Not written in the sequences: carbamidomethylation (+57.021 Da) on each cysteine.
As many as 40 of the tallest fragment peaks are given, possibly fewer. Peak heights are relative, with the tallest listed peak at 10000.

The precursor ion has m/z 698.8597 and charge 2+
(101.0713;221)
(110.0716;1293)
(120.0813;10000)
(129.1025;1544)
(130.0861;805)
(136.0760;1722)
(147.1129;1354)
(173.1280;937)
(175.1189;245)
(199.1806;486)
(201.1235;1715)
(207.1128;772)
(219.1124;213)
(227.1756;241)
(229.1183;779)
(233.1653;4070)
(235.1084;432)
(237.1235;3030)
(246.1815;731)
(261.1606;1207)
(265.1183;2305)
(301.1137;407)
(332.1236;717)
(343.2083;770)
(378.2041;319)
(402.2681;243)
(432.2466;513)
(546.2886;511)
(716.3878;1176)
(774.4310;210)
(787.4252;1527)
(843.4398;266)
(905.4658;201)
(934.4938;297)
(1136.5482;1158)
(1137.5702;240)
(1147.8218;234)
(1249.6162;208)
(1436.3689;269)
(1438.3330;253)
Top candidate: FLDSFAGLNGEVK 99%
Modified residues: none
Molecular formula: C64H97N15O20
Calculated monoisotopic mass: 1395.7034 Da
Precursor error: +1.0 ppm
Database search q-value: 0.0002
Protein: DNA repair protein RecN (recN, S6A4F9)
Observed mass: 1395.705 Da
Residues the ladder does not order: F1-L2, D3-S4, G7-L8, G10-E11
Matched peaks:
120.0813,imm F
129.1025,y1-H2O
130.0861,y1-NH3
147.1129,y1
201.1235,internal LD-CO
207.1128,internal SF-CO
219.1124,internal FA
229.1183,internal LD
233.1653,a2
235.1084,internal SF
246.1815,y2
261.1606,b2
301.1137,internal NGE
432.2466,y4
546.2886,y5
716.3878,y7
787.4252,y8
934.4938,y9
1136.5482,y11

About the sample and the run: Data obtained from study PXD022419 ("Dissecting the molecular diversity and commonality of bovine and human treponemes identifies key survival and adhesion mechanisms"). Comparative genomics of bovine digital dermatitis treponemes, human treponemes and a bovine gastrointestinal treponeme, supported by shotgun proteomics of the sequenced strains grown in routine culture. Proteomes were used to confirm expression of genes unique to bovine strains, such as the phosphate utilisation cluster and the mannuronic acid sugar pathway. Sample conditions: organism: Treponema pedis; material: cell pellet. Peptides were generated by digestion with trypsin. The mass spectrometer used for acquisition was Q Exactive.